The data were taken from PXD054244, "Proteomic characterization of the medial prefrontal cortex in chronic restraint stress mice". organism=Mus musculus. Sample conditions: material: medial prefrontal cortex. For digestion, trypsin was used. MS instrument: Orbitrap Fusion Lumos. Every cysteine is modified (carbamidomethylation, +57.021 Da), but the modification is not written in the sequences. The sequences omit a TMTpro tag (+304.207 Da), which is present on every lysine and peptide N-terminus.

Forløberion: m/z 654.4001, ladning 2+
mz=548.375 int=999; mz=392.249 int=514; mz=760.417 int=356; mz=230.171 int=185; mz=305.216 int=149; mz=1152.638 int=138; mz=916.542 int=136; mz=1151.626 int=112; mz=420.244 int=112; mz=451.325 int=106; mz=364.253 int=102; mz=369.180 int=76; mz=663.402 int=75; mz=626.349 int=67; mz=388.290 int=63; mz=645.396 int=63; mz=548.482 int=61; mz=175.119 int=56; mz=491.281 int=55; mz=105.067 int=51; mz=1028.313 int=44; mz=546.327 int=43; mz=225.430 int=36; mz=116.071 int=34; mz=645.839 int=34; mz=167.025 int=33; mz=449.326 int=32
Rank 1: SPGVDPK [probable, 95%]
Modifications: only the fixed ones | Formula: C46[13C]14H100N10[15N]4O17 | Calculated monoisotopic mass: 1306.7742 Da | Mass error: +8.7 ppm | Share of listed intensity explained: 70% | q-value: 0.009 | Precursor neutral mass: 1306.786 Da | Stretches of unproven order: P2-G3
What each peak is: 305.216: whole tag, 364.253: a1, 369.180: internal PGVD, 392.249: b1, 451.325: y1, 546.327: b3, 548.375: y2, 645.396: b4, 663.402: y3, 760.417: b5, 916.542: y6